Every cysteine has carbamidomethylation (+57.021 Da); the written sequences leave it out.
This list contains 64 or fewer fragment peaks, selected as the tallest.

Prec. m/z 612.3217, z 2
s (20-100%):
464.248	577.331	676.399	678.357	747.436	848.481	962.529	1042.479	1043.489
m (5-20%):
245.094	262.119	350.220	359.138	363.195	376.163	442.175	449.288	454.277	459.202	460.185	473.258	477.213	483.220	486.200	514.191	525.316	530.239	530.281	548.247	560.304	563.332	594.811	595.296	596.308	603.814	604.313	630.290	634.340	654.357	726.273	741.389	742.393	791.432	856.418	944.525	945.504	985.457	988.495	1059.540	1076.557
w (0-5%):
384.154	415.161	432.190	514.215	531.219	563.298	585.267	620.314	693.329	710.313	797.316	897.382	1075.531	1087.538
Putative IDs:
1. FNNTAVLTSTR (confident)
Modifications: none
Backbone bonds with an ion: 8 of 10
Precursor neutral mass: 1222.629 Da
What each peak is:
y7: 747.436
y6: 676.399
y5: 577.331
y8: 848.481
y9: 962.529
y4: 464.248
y3: 363.195
y10: 1076.557
b7-H2O: 742.393
b3: 376.163
b2: 262.119
y9-NH3: 945.504
b5: 548.247
b6-NH3: 630.290
b3-NH3: 359.138
b4-NH3: 460.185
b4: 477.213
b5-H2O: 530.239
y10-NH3^2+: 530.281
y10-NH3: 1059.540
b2-NH3: 245.094
y5-NH3: 560.304
precursor-NH3^2+: 603.814
y9-NH3^2+: 473.258
b4-H2O: 459.202
y9-H2O: 944.525
b5-NH3: 531.219

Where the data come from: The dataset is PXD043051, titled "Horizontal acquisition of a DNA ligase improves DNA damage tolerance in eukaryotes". The material is from Adineta vaga. Conditions of this sample: material: whole animal soluble protein extract. Enzyme used for proteolysis: trypsin. Mass spectrometer: timsTOF Pro.